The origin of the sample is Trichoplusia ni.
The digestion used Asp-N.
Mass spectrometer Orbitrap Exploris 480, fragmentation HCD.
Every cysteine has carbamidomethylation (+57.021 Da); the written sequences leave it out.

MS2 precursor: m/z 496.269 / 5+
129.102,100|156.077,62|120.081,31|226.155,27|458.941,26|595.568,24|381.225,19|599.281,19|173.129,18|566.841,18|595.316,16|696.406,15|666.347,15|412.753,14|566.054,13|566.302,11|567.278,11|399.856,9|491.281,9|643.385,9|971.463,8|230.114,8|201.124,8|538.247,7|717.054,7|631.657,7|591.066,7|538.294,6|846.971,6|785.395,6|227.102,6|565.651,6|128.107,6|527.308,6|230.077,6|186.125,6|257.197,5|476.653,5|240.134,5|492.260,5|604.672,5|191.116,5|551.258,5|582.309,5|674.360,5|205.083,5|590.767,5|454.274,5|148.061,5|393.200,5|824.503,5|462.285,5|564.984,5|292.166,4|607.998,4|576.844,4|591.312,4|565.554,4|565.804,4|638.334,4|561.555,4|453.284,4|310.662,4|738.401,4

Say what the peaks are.
- 120.08: F immonium
- 156.08: y1
- 173.13: a2
- 191.12: y3++
- 201.12: b2
- 310.66: y5-H2O++
- 381.23: y3
- 393.20: y6++
- 399.86: y10+++
- 453.28: internal NLKP
- 454.27: b8-H2O++
- 492.26: y4-NH3
- 564.98: b15+++
- 576.84: b10++
- 590.77: y10-NH3++
- 599.28: y10++
- 631.66: y16+++
- 638.33: y5
- 674.36: y17+++
- 696.41: internal PKDNLK
- 717.05: y18+++
- 785.40: y6
- 846.97: b15++
- 971.46: y8

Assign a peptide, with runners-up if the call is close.
VTQKKPKDNLKPEGEFEQPKH [firm, 99%]